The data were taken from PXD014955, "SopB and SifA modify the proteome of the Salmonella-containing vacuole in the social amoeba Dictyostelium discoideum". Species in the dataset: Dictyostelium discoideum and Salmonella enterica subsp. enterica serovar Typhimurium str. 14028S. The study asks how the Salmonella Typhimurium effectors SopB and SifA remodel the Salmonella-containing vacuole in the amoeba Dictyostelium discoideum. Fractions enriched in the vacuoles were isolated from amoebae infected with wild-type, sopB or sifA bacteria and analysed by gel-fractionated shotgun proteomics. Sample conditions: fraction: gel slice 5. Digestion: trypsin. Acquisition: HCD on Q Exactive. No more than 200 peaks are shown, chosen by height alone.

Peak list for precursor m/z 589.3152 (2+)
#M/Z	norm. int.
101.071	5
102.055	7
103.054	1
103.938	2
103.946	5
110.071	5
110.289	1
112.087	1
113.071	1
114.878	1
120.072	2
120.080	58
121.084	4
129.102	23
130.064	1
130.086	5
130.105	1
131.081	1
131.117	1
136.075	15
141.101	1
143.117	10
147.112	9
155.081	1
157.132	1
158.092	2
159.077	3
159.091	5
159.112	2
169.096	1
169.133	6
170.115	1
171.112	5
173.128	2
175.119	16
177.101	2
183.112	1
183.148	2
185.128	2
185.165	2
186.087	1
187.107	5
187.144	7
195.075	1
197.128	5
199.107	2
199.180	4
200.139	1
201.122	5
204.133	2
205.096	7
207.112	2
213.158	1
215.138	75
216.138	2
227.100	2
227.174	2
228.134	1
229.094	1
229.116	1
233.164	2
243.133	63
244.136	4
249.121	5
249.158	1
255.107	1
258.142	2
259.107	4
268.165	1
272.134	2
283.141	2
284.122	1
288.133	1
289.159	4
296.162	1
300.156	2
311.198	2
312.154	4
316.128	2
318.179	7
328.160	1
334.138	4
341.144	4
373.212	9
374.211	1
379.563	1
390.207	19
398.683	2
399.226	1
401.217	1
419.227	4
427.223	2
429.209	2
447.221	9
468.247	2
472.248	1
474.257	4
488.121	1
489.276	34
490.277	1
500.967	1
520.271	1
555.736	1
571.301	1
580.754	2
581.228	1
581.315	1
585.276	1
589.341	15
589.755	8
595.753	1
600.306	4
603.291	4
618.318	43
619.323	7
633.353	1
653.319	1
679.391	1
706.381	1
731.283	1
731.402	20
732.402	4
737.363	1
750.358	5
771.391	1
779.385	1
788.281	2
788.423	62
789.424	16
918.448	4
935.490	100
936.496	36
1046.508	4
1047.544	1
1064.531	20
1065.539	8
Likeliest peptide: IEFGLEVTNR
Posterior probability: 99%
Elemental formula: C52H84N14O17
Source protein: UTP--glucose-1-phosphate uridylyltransferase 1 (uppA, P08800)
Species: Dictyostelium discoideum
Measured neutral mass: 1176.616 Da
Order not shown by the fragments: F3-G4
Assignments:
ion	m/z
y1	175.12
y2	289.16
y4	489.28
y5	618.32
y6	731.40
y8	935.49
y8++	468.25
y9	1064.53
b2	243.13
b4	447.22
b7	788.42
y1-NH3	158.09
y2-NH3	272.13
y4-NH3	472.25
y5-H2O	600.31
y7-NH3	771.39
b4-H2O	429.21
a2	215.14
a4	419.23
int GL-CO	143.12
int GL	171.11
int VT-CO	173.13
int FG-CO	177.10
int VT-H2O	183.11
int VT	201.12
int FG	205.10
int EV	229.12
int GLE	300.16
int EFG-H2O	316.13
int FGL	318.18
int EFG	334.14
Imm-E	102.06
Imm-R-NH3	112.09
Imm-F	120.08
Imm-F M+1	121.08
b2 M+1	244.14
y4 M+1	490.28
y5 M+1	619.32
y6 M+1	732.40
b7 M+1	789.42
y8 M+1	936.50
y9 M+1	1065.54